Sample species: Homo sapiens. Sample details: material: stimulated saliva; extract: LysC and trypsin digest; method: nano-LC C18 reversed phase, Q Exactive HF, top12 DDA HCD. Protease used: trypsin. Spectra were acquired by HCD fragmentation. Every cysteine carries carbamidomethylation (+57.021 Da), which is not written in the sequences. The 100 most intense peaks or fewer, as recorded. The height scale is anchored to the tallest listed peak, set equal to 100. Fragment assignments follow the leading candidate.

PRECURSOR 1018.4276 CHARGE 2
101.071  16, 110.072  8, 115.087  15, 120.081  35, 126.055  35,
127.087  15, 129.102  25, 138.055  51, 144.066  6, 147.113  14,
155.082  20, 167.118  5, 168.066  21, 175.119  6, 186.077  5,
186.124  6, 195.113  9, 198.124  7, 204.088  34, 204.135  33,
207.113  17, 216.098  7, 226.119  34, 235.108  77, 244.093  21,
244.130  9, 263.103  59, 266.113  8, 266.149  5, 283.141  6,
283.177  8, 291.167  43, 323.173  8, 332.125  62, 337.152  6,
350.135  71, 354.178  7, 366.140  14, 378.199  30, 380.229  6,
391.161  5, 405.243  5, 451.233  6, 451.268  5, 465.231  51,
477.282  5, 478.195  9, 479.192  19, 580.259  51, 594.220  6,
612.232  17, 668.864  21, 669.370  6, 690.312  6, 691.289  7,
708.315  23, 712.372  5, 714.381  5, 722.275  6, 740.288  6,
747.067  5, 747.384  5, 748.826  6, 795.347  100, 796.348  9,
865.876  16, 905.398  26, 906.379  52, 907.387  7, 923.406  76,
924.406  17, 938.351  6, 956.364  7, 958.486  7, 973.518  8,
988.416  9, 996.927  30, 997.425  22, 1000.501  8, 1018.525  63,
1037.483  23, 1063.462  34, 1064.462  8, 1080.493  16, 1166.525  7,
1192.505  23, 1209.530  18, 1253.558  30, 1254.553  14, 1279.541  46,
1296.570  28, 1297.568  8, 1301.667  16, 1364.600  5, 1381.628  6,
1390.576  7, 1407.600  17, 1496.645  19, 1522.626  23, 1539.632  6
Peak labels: 147.113 is y1; 204.135 is y2; 291.167 is y3; 378.199 is y4; 465.231 is y5; 580.259 is y6; 708.315 is y7; 795.347 is y8; 923.406 is y9; 1080.493 is y10; 1209.530 is y11; 1296.570 is y12; 263.103 is b2; 350.135 is b3; 612.232 is b5; 740.288 is b6; 956.364 is b8; 129.102 is y1-H2O; 186.124 is y2-H2O; 690.312 is y7-H2O; 691.289 is y7-NH3; 905.398 is y9-H2O; 906.379 is y9-NH3; 1063.462 is y10-NH3; 1192.505 is y11-NH3; 1279.541 is y12-NH3; 1407.600 is y13-NH3; 1522.626 is y14-NH3; 332.125 is b3-H2O; 479.192 is b4-H2O; 594.220 is b5-H2O; 722.275 is b6-H2O; 938.351 is b8-H2O; 235.108 is a2; 216.098 is internal-QS; 244.093 is internal-DQ; 391.161 is internal-FDQ; 478.195 is internal-SFDQ; 101.071 is Imm-Q; 120.081 is Imm-F; 796.348 is y8 M+1; 907.387 is y9-NH3 M+1; 924.406 is y9 M+1; 1064.462 is y10-NH3 M+1; 1297.568 is y12 M+1
Proposed sequence: DFSFDQSER[+0.9840]QSQDSSSGK
Confidence: 99%
Modified residues: citrullination on R9; Chemical formula: C82H122N24O37; Calculated monoisotopic mass: 2034.8403 Da; Explained intensity: 62%; Cleavages seen: 15 of 17; Observed mass: 2034.841 Da; Order not fixed by the main ion series: D1-F2, F4-D5